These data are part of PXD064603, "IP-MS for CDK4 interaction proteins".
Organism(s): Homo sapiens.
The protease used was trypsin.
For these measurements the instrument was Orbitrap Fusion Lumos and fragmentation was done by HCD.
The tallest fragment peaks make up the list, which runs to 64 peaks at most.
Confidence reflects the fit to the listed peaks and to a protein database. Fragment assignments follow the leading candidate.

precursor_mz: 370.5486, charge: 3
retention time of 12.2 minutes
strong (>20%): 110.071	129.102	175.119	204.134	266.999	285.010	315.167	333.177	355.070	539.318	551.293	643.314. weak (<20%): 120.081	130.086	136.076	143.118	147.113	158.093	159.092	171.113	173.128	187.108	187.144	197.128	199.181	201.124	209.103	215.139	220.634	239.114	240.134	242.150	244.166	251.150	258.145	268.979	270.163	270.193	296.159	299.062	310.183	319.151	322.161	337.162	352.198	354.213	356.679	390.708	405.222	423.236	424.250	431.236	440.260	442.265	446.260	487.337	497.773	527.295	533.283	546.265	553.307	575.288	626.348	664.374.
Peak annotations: 147.113 [y1 +K]; 333.177 [y2 +E[Carbamidomethyl]]; 446.260 [y3 +I]; 215.139 [b2 +TL]; 352.198 [b3 +H]; 423.236 [b4 +A]; 551.293 [b5 +Q]; 664.374 [b6 +I]; 129.102 [y1-H2O]; 130.086 [y1-NH3]; 315.167 [y2-H2O]; 197.128 [b2-H2O]; 405.222 [b4-H2O]; 533.283 [b5-H2O]; 187.144 [a2]; 337.162 [int. HAQ]; 110.071 [imm. H]
Rank 1: TLHAQIIE[Carbamidomethyl]K (0.75)
Precursor neutral mass: 1108.624 Da